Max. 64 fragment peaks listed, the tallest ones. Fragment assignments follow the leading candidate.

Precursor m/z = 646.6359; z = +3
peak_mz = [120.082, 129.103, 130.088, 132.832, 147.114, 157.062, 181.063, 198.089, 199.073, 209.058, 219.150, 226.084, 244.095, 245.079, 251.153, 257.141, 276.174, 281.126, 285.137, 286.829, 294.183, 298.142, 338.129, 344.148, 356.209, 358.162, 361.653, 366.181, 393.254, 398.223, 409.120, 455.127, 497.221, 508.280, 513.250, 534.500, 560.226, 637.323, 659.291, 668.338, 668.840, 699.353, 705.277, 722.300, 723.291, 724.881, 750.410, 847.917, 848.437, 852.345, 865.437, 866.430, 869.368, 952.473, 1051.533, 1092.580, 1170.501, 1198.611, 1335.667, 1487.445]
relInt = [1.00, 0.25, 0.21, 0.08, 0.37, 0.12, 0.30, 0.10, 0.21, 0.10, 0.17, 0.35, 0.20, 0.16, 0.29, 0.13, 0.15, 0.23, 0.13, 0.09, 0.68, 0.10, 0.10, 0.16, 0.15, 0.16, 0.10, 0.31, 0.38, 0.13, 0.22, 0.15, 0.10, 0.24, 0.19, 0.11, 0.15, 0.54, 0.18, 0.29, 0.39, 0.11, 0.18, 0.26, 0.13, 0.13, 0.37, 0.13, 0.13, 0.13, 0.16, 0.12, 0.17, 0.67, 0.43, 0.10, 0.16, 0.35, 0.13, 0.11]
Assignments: imm F = 120.082 | y1-H2O = 129.103 | y1-NH3 = 130.088 | y1 = 147.114 | b2-H2O = 226.084 | b2 = 244.095 | ED internal = 245.079 | IH internal = 251.153 | HF-CO internal = 257.141 | y2-H2O = 276.174 | HF internal = 285.137 | y2 = 294.183 | EDV internal = 344.148 | DIE internal = 358.162 | b6-H2O²⁺ = 361.653 | DIH internal = 366.181 | y3 = 393.254 | IHF internal = 398.223 | MDIH internal = 497.221 | y4 = 508.280 | DIHF internal = 513.250 | y5 = 637.323 | y11²⁺ = 668.338 | y11²⁺ M+1 = 668.840 | b6-H2O = 722.300 | y12²⁺ = 724.881 | y6 = 750.410 | y14²⁺ = 847.917 | y7 = 865.437 | b7-H2O = 869.368 | y8 = 952.473 | y9 = 1051.533 | b10-H2O = 1170.501 | y10 = 1198.611 | y11 = 1335.667
Best candidate: ENMDIHFVSDIEDVFK (prob. 0.99)
Modified residues: none | Formula: C86H128N20O29S | Calculated monoisotopic mass: 1936.8877 Da | Precursor mass error: -0.9 ppm | Intensity explained: 73% | Bond coverage: 13 of 15 | Organism: Trichoplusia ni | Measured neutral mass: 1936.886 Da | Residues the ladder does not order: E1-N2, M3-D4

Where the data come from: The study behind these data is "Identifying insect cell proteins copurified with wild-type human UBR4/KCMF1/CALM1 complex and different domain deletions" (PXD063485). The biological source of the sample is Trichoplusia ni. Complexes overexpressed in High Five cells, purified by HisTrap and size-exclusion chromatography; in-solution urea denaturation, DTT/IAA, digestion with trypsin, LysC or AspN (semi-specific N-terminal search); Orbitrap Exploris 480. Recorded for this sample: strain: High Five cells; material: purified recombinant human UBR4/KCMF1/CALM1 complex with copurified insect proteins; extract: HisTrap affinity and size-exclusion purification. Protease for the digest: trypsin. Acquired on Orbitrap Exploris 480 with HCD.